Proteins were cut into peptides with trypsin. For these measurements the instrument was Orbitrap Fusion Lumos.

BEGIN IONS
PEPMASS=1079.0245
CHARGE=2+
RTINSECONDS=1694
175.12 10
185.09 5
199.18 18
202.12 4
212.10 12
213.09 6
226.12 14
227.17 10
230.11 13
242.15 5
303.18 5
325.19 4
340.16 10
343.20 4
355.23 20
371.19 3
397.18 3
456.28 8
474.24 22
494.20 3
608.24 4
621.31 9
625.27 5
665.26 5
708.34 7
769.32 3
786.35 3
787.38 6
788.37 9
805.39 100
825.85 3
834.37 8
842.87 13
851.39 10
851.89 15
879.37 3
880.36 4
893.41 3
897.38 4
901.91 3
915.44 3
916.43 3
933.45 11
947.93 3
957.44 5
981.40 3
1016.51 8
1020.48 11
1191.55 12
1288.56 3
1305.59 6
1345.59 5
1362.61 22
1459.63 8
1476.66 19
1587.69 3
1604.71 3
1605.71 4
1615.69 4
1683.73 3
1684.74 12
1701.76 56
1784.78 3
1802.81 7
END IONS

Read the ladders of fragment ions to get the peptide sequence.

Precursor m/z 1079.0245 at 2+ works out to 2156.034 Da neutral mass.

Series: y; read from: C-terminus; start: water plus a proton (19.018):
y1 175.12: +156.10 = R
y2 303.18: +128.06 = Q
y4 474.24: +171.06 = a gap (could be G + N, in either order)
y5 621.31: +147.07 = F
y6 708.34: +87.03 = S
y7 805.39: +97.05 = P
y8 933.45: +128.06 = Q
y9 1020.48: +87.03 = S
y11 1191.55: +171.07 = a gap (could be G + N, in either order)
y12 1305.59: +114.04 = N
y13 1362.61: +57.02 = G
y14 1476.66: +114.05 = N
y15 1604.71: +128.05 = Q
y16 1701.76: +97.05 = P
y17 1802.81: +101.05 = T
The last y ion falls 354.23 short of MH+, which corresponds to a gap, left open

b series | from N-terminus | start H+ (1.007):
b2 227.17: +226.16 = maybe L/I + L/I
b3 355.23: +128.06 = Q
b4 456.28: +101.05 = T

The steps fix <226.16>QTPQNGN<171.07>SQPSF<171.06>QR, where a mass stands for residues that they leave open.

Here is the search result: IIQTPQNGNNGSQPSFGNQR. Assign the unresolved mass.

The gap of 226.16 is II, calculated 226.168.
The gap of 171.07 is NG, calculated 171.064.
The gap of 171.06 is GN, calculated 171.064.
Peptide mass: 2156.036 Da (calculated).

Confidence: 99%
Fragment annotation: 175.12 is y(1), 185.09 is int(PS), 199.18 is a(2), 202.12 is int(QT-CO), 212.10 is int(QT-H2O), 226.12 is int(PQ), 227.17 is b(2), 230.11 is int(QT), 242.15 is int(IQ), 303.18 is y(2), 325.19 is int(IQT-H2O), 340.16 is int(PQN), 343.20 is int(IQT), 355.23 is b(3), 397.18 is int(PQNG), 456.28 is b(4), 474.24 is y(4), 621.31 is y(5), 625.27 is int(PQNGNN), 708.34 is y(6), 787.38 is y(7)-H2O, 788.37 is y(7)-NH3, 805.39 is y(7), 842.87 is y(16)-NH3^2, 851.39 is y(16)^2, 851.89 is y(16)^2 isotope, 901.91 is y(17)^2, 915.44 is y(8)-H2O, 916.43 is y(8)-NH3, 933.45 is y(8), 1020.48 is y(9), 1191.55 is y(11), 1288.56 is y(12)-NH3, 1305.59 is y(12), 1345.59 is y(13)-NH3, 1362.61 is y(13), 1459.63 is y(14)-NH3, 1476.66 is y(14), 1587.69 is y(15)-NH3, 1604.71 is y(15), 1605.71 is y(15) isotope, 1684.74 is y(16)-NH3, 1701.76 is y(16), 1802.81 is y(17)